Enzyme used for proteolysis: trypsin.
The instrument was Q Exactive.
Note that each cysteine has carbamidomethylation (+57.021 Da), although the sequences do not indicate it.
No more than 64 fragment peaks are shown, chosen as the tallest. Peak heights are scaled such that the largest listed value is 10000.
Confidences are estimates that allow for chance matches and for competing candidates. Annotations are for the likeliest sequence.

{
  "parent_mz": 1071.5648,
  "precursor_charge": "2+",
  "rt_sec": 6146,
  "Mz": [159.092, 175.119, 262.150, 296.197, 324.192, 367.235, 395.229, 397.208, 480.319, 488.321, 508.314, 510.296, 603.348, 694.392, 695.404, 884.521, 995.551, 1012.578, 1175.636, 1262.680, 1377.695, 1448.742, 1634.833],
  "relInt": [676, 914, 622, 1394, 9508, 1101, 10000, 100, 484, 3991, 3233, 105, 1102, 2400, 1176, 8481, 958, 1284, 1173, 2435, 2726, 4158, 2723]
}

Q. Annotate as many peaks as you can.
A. 159.09 [imm. W], 175.12 [y(1)], 262.15 [y(2)], 296.20 [a(3)], 324.19 [b(3)], 367.24 [a(4)], 395.23 [b(4)], 397.21 [internal PALD], 480.32 [a(5)], 488.32 [y(4)], 508.31 [b(5)], 510.30 [internal PALDL], 603.35 [y(5)], 694.39 [b(6)], 884.52 [y(8)], 995.55 [y(9)-NH3], 1012.58 [y(9)], 1175.64 [y(10)], 1262.68 [y(11)], 1377.70 [y(12)], 1448.74 [y(13)], 1634.83 [y(14)]

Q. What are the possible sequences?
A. [Gln->pyro-Glu]-QLVALWADSYQPALDLLSR
Conf.: confident, 99%
Other candidates: n/a

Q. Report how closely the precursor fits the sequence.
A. The m/z calculates to 1071.5651, so the error is -0.3 ppm.

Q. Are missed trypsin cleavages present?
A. Zero missed sites.

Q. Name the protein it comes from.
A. DnaJ homolog subfamily C GRV2 (GRV2, F4IVL6), residues 712 to 730 (shared; other genes: 4).